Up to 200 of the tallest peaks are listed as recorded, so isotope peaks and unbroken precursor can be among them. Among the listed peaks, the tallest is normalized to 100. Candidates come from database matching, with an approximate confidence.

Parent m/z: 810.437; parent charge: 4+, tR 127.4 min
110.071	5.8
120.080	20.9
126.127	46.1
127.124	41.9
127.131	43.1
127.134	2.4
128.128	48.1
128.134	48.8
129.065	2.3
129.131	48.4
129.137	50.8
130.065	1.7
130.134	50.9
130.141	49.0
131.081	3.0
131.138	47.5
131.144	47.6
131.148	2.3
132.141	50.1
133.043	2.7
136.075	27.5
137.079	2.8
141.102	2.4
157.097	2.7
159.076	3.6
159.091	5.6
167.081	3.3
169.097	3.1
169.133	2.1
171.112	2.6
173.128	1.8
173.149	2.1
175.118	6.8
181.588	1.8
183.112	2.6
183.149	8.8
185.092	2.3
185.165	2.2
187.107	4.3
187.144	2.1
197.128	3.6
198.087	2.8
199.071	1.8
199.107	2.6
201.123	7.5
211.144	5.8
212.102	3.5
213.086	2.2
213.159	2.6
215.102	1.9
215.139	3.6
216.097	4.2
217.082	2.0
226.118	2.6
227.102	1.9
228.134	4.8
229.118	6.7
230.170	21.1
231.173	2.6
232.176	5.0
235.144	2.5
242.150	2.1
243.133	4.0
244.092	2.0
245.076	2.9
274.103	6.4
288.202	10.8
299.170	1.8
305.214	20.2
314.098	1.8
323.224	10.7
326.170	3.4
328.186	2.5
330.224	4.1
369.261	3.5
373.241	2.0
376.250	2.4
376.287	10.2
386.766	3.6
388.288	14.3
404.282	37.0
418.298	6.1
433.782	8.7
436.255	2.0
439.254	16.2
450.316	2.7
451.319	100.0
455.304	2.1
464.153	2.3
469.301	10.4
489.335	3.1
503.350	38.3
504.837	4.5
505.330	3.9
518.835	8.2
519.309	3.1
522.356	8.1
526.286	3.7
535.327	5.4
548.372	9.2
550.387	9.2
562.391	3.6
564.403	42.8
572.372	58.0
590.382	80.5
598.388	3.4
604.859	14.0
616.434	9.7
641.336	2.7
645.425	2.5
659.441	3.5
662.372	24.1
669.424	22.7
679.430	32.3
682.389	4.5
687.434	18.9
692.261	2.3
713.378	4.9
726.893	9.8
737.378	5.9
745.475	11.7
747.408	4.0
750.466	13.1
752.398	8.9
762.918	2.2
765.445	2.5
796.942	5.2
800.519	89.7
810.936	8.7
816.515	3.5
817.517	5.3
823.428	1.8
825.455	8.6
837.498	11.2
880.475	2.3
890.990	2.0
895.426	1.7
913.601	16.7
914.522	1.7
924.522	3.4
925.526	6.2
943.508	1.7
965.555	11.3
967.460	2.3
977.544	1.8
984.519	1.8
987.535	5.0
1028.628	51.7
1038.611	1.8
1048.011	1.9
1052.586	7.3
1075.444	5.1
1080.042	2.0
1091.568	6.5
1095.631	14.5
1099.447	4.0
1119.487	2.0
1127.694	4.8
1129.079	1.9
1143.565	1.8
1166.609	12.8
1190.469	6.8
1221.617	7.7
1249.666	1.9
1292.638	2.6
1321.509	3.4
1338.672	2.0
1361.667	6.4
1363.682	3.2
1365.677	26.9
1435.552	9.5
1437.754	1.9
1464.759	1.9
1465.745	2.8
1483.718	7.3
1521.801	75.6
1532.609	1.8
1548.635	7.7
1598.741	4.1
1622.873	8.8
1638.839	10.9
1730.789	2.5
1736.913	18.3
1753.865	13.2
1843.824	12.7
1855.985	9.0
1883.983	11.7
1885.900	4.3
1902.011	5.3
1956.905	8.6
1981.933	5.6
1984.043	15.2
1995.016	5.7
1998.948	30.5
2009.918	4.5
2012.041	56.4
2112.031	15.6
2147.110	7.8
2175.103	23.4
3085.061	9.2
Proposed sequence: [+304.2071]-VVSPIIDVINMDNFQYVGASADLK[+304.2071] plus a sodium ion in place of a proton (+21.982 Da), site not determined, probable, 90%
Protein: Polypeptide N-acetylgalactosaminyltransferase 2 (Galnt2, Q6PB93); Residues: 247-270; Species: Mus musculus; Measured neutral mass: 3237.719 Da
Peak labels: y1+ at 451.319, y2+ at 564.403, y3+ at 679.430, y4+ at 750.466, y5+ at 837.498, y7+ at 965.555, y13+ at 1753.865, y15+ at 1998.948, y16+ at 2112.031, b1+ at 404.282, b2+ at 503.350, b3+ at 590.382, b4+ at 687.434, b5+ at 800.519, b6+ at 913.601, b7+ at 1028.628, b8+ at 1127.694, b12+ at 1622.873, b13+ at 1736.913, b14+ at 1883.983, b15+ at 2012.041, b16+ at 2175.103, y15-NH3+ at 1981.933, y16-NH3++ at 1048.011, b3-H2O+ at 572.372, b4-H2O+ at 669.424, b15-NH3+ at 1995.016, a1+ at 376.287, a3+ at 562.391, a4+ at 659.441, a14+ at 1855.985, a15+ at 1984.043, a16+ at 2147.110, int(GA) at 129.065, int(AS-CO) at 131.081, int(VG) at 157.097, int(AS) at 159.076, int(SP-H2O) at 167.081, int(VS-H2O) at 169.097, int(PI-CO) at 183.149, int(SP) at 185.092, int(VI-CO) at 185.165, int(VS) at 187.107, int(GAS-H2O) at 198.087, int(ID-CO) at 201.123, int(PI) at 211.144, int(VI) at 213.159, int(DV) at 215.102, int(GAS) at 216.097, int(IN) at 228.134, int(ID) at 229.118, int(SAD) at 274.103, int(IDV) at 328.186, int(PIID) at 439.254, imm F at 120.080, imm Y at 136.075, cleaved tag at 305.214, reporter at 126.127, reporter at 127.124, reporter at 127.131, reporter at 127.134, reporter at 128.128, reporter at 128.134, reporter at 129.131, reporter at 129.137, reporter at 130.134, reporter at 130.141, reporter at 131.138, reporter at 131.144, reporter at 131.148, reporter at 132.141, imm Y iso1 at 137.079

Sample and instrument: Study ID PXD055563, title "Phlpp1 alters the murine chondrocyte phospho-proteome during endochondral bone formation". Sample source (organism): Mus musculus. Conditions of this sample: material: chondrocytes; extract: total protein (unenriched); fraction: 01. The proteins were cleaved with trypsin. The measurements were made on Orbitrap Fusion Lumos.